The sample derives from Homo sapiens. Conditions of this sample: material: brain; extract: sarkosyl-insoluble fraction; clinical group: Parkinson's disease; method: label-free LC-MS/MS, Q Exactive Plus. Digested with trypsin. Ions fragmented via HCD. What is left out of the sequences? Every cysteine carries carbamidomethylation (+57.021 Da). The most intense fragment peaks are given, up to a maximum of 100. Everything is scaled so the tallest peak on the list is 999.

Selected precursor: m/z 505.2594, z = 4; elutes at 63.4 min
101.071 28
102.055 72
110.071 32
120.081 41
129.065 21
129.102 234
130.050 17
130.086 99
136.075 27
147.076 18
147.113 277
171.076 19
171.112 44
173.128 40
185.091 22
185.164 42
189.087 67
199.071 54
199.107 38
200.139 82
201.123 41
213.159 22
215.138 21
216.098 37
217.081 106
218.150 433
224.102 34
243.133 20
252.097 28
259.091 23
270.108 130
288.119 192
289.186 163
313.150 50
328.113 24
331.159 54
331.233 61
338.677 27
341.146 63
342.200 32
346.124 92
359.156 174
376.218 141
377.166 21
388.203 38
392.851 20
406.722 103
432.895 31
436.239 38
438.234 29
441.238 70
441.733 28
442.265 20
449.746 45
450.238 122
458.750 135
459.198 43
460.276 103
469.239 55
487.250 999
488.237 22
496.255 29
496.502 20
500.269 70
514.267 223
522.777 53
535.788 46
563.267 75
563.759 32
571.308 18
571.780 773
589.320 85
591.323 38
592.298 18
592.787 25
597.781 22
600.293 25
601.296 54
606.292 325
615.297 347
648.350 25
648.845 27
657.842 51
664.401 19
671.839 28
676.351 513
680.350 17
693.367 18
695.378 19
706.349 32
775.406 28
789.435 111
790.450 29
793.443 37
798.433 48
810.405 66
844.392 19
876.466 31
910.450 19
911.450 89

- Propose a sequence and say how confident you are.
  RRQLEESQDSLSEELAK
ID confidence: 0.99

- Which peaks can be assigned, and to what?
  101.07 (immonium Q), 102.06 (immonium E), 129.10 (y1-H2O), 130.09 (y1-NH3), 147.11 (y1), 189.09 (ES-CO internal), 199.07 (ES-H2O internal), 200.14 (y2-H2O), 201.12 (y2-NH3), 215.14 (LE-CO internal), 216.10 (SQ internal), 217.08 (ES internal), 218.15 (y2), 243.13 (LE internal), 259.09 (EE internal), 328.11 (EES-H2O internal), 331.23 (y3), 338.68 (y6 2+), 342.20 (b5 2+), 346.12 (EES internal), 406.72 (b6 2+), 441.24 (b7-H2O 2+), 442.27 (y4-H2O), 450.24 (b7 2+), 460.28 (y4), 487.25 (y9-H2O 2+), 496.26 (y9 2+), 514.27 (b8 2+), 563.27 (b14 3+), 571.31 (y5-H2O), 571.78 (b9 2+), 589.32 (y5), 606.29 (b10-H2O 2+), 615.30 (b10 2+), 671.84 (b11 2+), 676.35 (y6), 706.35 (b12-H2O 2+), 789.44 (y7), 844.39 (b14 2+), 876.47 (y8)

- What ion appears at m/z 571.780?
  The signal at m/z 571.780 corresponds to b9 2+, namely the first 9 residues (RRQLEESQD), charge 2+.

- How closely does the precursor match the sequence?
  A theoretical m/z of 505.2592 puts the error at +0.4 ppm.

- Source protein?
  Kinesin heavy chain isoform 5C (KIF5C, O60282), residues 654 to 670.